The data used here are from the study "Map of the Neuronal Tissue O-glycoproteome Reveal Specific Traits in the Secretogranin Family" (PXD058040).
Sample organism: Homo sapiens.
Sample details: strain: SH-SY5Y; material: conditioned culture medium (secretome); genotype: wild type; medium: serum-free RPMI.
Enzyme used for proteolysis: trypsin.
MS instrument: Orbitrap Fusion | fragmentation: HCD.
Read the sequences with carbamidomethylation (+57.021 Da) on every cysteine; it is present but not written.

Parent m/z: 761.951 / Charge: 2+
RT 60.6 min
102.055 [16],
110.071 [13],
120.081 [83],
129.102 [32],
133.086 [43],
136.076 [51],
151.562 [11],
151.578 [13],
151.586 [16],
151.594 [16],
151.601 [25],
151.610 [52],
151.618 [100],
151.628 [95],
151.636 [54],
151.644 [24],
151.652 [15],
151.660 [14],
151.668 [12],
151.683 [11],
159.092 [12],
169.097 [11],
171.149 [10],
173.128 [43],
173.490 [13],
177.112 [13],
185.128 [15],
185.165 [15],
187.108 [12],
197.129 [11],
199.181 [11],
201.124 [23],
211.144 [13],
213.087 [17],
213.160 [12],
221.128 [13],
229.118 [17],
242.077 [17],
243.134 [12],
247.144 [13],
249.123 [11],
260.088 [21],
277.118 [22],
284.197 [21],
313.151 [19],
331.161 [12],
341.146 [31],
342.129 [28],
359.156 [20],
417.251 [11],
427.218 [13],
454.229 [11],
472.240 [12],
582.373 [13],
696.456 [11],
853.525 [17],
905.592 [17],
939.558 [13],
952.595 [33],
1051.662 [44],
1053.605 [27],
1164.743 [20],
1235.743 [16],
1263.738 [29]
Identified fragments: 853.525 [y8]; 952.595 [y9 +V]; 1051.662 [y10 +V]; 1164.743 [y11 +I]; 260.088 [b3 +GDS]; 359.156 [b4 +V]; 472.240 [b5 +I]; 939.558 [b9]; 1053.605 [b10 +N]; 1263.738 [b12 +PL]; 242.077 [b3-18]; 341.146 [b4-18]; 454.229 [b5-18]; 331.161 [a4]; 1235.743 [a12]
What it could be:
1. GDSVIVVLRNPLIAG, secure
Modified residues: none
Theoretical neutral mass: 1521.8879 Da
Intensity explained: 22%
Backbone bonds with an ion: 8 of 14
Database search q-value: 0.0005
Neutral mass: 1521.887 Da
Order taken from the database: G1-S3, L8-R9, P11-L12, I13-G15